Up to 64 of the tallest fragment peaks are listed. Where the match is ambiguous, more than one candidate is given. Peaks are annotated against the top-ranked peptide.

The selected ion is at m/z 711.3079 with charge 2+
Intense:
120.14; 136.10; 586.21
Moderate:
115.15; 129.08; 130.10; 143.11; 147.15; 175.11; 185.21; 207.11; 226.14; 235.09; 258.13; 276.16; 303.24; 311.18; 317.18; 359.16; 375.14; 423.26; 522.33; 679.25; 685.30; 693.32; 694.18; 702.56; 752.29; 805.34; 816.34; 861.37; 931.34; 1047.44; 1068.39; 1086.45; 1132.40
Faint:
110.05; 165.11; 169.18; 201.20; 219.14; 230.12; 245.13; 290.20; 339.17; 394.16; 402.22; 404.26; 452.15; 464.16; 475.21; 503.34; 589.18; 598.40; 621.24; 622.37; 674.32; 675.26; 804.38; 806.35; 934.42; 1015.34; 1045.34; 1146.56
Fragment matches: 147.15 -> y1; 276.16 -> y2; 423.26 -> y3; 586.21 -> y4; 685.30 -> y5; 816.34 -> y6; 931.34 -> y7; 1045.34 -> y8; 1132.40 -> y9; 143.11 -> b2; 290.20 -> b3; 1146.56 -> b10; 129.08 -> y1-H2O; 258.13 -> y2-H2O; 359.16 -> b4-H2O; 589.18 -> b6-NH3; 115.15 -> a2; 702.56 -> precursor-H2O^2; 120.14 -> imm F; 136.10 -> imm Y
Interpretation: AAFSNDMVYM[Oxidation]EK
Match confidence: firm
PTMs: oxidation on M10
Theoretical neutral mass: 1420.6003 Da
Error: +0.7 ppm
Intensity explained: 45%
Residues the ladder does not order: none

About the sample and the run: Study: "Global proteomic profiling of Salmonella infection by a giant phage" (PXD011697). Sample source (organism): Salmonella phage SPN3US. Sample details: material: cells; medium: M9CA medium with glucose. Digestion was done with trypsin. The instrument was Orbitrap Fusion Lumos. MS2 resolution: low (0.5 m/z tolerance).